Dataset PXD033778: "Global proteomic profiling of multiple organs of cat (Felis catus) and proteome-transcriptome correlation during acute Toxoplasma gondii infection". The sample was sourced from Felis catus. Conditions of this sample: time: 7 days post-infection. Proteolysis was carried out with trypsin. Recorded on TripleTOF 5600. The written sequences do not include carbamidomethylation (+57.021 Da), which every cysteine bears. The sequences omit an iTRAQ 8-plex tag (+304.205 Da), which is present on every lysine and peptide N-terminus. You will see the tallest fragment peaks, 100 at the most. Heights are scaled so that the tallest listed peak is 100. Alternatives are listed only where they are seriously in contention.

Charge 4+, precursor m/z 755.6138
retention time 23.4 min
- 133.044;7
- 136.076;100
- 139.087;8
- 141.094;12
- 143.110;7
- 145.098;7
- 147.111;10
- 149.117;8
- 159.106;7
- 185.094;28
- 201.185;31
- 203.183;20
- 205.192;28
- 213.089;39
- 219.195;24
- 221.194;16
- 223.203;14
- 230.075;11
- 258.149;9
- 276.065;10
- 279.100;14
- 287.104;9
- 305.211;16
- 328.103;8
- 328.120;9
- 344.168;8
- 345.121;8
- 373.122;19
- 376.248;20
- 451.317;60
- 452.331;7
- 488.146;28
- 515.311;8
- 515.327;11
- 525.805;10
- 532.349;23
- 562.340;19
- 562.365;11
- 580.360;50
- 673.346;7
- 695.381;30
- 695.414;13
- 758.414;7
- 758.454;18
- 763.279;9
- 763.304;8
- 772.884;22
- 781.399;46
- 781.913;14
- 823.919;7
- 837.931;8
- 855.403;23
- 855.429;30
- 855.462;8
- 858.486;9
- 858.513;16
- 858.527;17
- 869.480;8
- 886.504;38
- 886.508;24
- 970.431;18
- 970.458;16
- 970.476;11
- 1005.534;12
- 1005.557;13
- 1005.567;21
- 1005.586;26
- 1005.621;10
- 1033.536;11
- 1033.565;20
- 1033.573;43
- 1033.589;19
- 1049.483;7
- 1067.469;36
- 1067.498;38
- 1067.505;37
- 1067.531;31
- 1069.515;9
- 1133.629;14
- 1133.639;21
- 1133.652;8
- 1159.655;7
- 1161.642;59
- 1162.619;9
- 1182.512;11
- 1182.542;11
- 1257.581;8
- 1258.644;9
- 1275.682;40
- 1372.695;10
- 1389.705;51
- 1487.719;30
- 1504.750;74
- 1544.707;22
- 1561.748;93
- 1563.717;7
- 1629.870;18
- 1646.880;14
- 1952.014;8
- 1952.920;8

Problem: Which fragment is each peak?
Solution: imm(C(cam)) at 133.04, imm(Y) at 136.08, internal-DP-CO at 185.09, internal-DP at 213.09, internal-ND at 230.08, internal-DC at 276.07, internal-YD at 279.10, intact tag at 305.21, b1 at 376.25, y1 at 451.32, internal-DPDC at 488.15, b2-NH3 at 515.33, b2 at 532.35, y2-H2O at 562.34, y2 at 580.36, y3 at 695.38, b4 at 758.45, b12-NH3 2+ at 772.88, b12 2+ at 781.40, b13 2+ at 837.93, y4 at 855.43, a6 at 858.51, b6-NH3 at 869.48, b6 at 886.50, y5 at 970.46, b7 at 1033.57, y6-H2O at 1049.48, y15 2+ at 1067.47, y6 at 1067.50, a8 at 1133.64, b8 at 1161.64, y7 at 1182.51, b9-NH3 at 1258.64, b9 at 1275.68, b10-NH3 at 1372.70, b10 at 1389.71, b11-NH3 at 1487.72, b11 at 1504.75, b12 at 1561.75, b15 at 1952.92

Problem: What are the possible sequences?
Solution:
- ARPEGAFQNNDGLYDPDCDEK (prob. 0.99)